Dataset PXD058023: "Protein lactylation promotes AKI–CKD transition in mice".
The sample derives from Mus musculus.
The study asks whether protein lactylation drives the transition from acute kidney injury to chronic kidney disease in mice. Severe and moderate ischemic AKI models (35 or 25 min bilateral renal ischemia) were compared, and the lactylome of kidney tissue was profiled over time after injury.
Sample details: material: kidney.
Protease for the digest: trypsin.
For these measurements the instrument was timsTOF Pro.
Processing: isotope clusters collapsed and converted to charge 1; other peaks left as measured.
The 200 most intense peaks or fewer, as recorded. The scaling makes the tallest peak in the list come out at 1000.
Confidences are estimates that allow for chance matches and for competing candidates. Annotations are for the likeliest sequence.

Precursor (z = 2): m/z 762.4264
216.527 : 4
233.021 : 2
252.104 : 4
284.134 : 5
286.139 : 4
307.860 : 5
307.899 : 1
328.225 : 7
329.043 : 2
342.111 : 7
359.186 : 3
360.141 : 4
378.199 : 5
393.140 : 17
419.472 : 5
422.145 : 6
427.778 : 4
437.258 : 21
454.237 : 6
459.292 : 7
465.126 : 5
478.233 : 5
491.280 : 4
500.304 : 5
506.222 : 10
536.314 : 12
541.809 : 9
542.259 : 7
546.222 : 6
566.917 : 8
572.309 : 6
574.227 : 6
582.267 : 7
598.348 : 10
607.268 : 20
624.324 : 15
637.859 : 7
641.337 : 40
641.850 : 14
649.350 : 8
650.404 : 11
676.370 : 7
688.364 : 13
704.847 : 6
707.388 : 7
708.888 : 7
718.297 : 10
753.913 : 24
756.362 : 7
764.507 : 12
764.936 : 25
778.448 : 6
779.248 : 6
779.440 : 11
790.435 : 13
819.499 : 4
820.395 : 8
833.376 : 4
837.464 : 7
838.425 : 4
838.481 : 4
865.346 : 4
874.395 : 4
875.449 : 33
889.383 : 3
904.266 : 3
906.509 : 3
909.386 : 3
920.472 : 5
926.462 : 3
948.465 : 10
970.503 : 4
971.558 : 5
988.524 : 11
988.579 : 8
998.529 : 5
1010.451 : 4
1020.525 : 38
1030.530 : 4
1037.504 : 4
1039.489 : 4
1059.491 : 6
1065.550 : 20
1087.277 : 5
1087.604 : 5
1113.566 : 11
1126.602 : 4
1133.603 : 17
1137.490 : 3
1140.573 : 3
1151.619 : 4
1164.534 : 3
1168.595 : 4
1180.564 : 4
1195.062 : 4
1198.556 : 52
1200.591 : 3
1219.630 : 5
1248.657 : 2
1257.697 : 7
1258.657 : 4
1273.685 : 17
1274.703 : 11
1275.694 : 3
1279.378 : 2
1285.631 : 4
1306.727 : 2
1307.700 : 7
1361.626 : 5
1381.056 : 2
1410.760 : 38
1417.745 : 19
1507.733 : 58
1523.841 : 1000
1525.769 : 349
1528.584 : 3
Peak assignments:
| m/z | ion |
|---|---|
| 437.258 | b3 |
| 459.292 | y4 |
| 536.314 | b4 |
| 753.913 | precursor-NH3²⁺ |
| 778.448 | b6 |
| 875.449 | y8 |
| 970.503 | y9-H2O |
| 988.524 | y9 |
| 1065.550 | b9 |
| 1087.604 | y10 |
| 1273.685 | y11 |
| 1410.760 | y12 |
| 1523.841 | precursor |
Call: LHK(cm)VIEASEIQAK
Reliability: about even, 40%
Neutral mass: 1522.838 Da